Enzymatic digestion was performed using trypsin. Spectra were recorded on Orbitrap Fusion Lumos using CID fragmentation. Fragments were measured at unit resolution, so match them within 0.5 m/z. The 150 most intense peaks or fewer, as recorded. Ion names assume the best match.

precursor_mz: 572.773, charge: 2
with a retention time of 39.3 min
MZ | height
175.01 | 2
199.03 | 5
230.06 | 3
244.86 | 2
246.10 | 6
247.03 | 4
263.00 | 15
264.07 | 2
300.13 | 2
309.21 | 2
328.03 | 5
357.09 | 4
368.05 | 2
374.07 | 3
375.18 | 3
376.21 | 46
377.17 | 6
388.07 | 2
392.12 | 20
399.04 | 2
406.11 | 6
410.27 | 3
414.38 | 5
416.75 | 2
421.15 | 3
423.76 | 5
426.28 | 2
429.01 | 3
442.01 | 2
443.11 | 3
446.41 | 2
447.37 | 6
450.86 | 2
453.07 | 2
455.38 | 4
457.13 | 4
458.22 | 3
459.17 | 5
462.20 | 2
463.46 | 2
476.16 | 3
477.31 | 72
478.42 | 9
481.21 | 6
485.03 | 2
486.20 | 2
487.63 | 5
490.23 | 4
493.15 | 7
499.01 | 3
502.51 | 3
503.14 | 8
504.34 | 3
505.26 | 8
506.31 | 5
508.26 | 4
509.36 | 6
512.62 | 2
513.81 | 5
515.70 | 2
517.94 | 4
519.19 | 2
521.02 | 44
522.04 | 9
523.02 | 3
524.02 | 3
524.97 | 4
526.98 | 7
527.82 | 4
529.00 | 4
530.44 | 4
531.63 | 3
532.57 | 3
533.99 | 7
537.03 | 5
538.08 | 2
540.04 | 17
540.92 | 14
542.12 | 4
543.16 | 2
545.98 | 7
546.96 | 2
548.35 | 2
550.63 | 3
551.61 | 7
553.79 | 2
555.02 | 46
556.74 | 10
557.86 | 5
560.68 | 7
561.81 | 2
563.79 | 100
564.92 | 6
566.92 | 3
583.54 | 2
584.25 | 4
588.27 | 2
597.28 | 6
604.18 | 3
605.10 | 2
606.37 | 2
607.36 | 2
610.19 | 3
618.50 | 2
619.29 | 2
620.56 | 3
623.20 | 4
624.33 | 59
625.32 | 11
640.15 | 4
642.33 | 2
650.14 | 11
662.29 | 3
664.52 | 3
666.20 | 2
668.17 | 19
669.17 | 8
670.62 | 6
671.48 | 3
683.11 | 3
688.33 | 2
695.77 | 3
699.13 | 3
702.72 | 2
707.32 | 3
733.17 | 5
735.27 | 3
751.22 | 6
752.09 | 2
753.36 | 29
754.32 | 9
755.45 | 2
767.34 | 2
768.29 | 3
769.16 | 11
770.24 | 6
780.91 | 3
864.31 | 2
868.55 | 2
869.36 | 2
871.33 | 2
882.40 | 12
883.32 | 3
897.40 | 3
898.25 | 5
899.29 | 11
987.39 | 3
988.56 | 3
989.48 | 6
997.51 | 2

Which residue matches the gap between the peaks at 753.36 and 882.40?
The step is 129.04; glutamate (E) has residue mass 129.04 and matches it.

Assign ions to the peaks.
376.21 y1 +K(+229.16)
477.31 y2 +T
624.33 y3 +F
753.36 y4 +E
882.40 y5 +E
997.51 y6 +D
263.00 b2 +M(+15.99)D
392.12 b3 +E
521.02 b4 +E
668.17 b5 +F
769.16 b6 +T
374.07 b3-H2O
650.14 b5-H2O
751.22 b6-H2O
563.79 p-H2O++
478.42 y2 iso1
522.04 b4 iso1
625.32 y3 iso1
669.17 b5 iso1
752.09 b6-H2O iso1
754.32 y4 iso1
770.24 b6 iso1
883.32 y5 iso1

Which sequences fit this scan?
- M(+15.99)DEEFTK(+229.16) - near certain, 99%